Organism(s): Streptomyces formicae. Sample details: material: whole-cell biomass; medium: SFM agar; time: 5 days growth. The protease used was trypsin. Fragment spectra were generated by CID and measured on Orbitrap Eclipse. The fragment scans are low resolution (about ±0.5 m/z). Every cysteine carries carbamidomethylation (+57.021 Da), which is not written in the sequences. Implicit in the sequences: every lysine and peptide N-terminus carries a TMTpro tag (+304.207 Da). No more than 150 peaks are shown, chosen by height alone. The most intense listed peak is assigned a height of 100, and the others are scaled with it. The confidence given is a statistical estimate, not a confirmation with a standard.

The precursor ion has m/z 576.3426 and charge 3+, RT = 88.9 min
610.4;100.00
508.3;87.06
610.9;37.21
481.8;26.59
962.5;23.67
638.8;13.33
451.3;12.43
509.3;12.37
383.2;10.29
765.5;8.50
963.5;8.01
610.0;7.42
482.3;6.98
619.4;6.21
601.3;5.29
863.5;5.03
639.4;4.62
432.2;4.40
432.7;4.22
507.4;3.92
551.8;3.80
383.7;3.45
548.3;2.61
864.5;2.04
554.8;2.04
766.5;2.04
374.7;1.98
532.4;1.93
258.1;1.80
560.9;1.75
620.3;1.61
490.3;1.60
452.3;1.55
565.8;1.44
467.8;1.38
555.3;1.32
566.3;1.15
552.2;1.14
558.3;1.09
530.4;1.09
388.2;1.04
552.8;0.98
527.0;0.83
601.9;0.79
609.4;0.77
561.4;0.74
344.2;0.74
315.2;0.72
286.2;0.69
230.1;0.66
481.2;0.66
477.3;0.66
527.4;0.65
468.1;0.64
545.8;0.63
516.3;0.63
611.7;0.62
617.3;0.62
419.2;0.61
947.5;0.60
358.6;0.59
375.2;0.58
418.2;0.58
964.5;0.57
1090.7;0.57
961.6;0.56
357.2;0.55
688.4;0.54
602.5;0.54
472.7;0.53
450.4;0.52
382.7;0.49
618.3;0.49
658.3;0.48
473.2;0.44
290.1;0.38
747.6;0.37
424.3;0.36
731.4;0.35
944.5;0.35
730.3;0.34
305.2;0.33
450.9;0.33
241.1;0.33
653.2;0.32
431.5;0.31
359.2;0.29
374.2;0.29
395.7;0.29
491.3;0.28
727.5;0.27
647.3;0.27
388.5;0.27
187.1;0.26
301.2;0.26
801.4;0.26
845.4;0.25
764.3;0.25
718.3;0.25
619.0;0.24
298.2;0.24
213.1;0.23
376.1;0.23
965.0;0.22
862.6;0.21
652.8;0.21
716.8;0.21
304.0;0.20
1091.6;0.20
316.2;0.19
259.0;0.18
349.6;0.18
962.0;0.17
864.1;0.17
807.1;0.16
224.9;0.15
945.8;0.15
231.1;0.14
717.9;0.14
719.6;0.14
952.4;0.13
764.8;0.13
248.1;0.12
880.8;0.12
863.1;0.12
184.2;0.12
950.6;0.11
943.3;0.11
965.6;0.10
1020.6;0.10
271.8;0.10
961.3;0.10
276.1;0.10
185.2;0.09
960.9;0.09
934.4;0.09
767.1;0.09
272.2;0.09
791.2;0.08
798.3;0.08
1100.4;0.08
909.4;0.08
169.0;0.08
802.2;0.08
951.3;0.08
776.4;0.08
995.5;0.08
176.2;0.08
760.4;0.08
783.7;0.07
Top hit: NLSPFVWAGK (confident)
Modifications: only the fixed ones | Theoretical neutral mass: 1726.0063 Da | Matched intensity: 71% | Cleavages seen: 5 of 9 | Precursor neutral mass: 1726.006 Da | Stretches of unproven order: N1-S3, P4-F5, W7-A8
Matched peaks: y4²⁺ (383.2); b5²⁺ (432.2); y1 (451.3); y1 iso1 (452.3); b6²⁺ (481.8); y2 (508.3); y2 iso1 (509.3); y7²⁺ (554.8); b8²⁺ (610.4); b3 (619.4); b3 iso1 (620.3); b9²⁺ (638.8); y4 (765.5); y4 iso1 (766.5); b5 (863.5); b6 (962.5); b6 iso1 (963.5)